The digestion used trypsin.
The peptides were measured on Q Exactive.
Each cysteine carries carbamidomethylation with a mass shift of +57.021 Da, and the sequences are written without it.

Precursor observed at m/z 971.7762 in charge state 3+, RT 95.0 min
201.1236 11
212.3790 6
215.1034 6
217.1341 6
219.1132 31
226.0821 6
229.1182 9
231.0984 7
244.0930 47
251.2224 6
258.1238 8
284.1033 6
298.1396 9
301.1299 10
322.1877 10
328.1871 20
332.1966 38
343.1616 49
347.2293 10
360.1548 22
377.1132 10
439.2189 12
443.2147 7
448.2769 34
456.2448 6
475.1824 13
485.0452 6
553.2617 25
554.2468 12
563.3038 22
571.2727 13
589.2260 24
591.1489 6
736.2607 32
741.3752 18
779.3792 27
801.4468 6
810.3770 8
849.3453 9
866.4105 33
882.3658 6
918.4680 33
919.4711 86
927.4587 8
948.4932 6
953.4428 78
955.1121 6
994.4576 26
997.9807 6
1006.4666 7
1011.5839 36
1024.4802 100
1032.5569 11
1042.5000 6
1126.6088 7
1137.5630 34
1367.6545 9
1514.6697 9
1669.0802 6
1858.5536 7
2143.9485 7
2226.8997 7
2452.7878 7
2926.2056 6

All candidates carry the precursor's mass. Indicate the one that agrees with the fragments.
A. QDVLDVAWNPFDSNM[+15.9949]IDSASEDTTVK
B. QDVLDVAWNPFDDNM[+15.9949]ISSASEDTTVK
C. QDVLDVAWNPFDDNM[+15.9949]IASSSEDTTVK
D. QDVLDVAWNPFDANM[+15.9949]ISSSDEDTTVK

Choice C (QDVLDVAWNPFDDNM[+15.9949]IASSSEDTTVK). The number of matched b and y ions is 10 for A, 12 for B, 14 for C and 9 for D.

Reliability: firm, 99%
Assigned peaks:
- 347.2293: y3
- 448.2769: y4
- 563.3038: y5
- 779.3792: y7
- 866.4105: y8
- 953.4428: y9
- 1024.4802: y10
- 1137.5630: y11
- 244.0930: b2
- 343.1616: b3
- 456.2448: b4
- 571.2727: b5
- 741.3752: b7
- 927.4587: b8
- 1006.4666: y10-H2O
- 226.0821: b2-H2O
- 439.2189: b4-NH3
- 553.2617: b5-H2O
- 554.2468: b5-NH3
- 201.1236: internal TV
- 215.1034: internal DV
- 229.1182: internal LD
- 258.1238: internal AW
- 301.1299: internal WN
- 328.1871: internal DVL
- 360.1548: internal PFD
- 377.1132: internal DNM[+15.9949]
- 443.2147: internal DVLD
- 475.1824: internal PFDD
- 589.2260: internal PFDDN
- 736.2607: internal PFDDNM[+15.9949]